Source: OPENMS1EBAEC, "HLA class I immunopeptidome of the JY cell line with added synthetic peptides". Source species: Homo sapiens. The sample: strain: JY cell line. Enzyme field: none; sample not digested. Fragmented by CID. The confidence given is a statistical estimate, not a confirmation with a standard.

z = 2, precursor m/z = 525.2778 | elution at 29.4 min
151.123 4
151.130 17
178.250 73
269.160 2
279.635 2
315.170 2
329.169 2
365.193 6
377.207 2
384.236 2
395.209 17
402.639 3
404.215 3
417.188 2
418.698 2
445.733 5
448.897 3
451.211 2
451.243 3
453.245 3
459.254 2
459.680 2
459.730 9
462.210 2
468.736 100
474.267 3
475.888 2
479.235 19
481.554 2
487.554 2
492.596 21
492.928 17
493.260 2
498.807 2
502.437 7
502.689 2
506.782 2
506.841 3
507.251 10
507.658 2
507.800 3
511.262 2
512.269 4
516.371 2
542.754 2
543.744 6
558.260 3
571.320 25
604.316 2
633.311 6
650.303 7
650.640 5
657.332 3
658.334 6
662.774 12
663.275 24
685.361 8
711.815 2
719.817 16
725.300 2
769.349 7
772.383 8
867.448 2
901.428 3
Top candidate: [Gln->pyro-Glu]-QPRNPGREL - 99%
Modifications: cyclisation to pyroglutamate on the N-terminus; Calculated mass: 1048.5414 Da; Protein's organism: Homo sapiens; Order not shown by the fragments: Q1-R3
What each peak is: [(474.267, "y4"), (571.320, "y5"), (685.361, "y6"), (365.193, "b3"), (479.235, "b4"), (633.311, "b6"), (395.209, "b7 2+"), (459.730, "b8 2+"), (462.210, "b4-NH3"), (772.383, "b7-NH3"), (901.428, "b8-NH3"), (451.243, "a4")]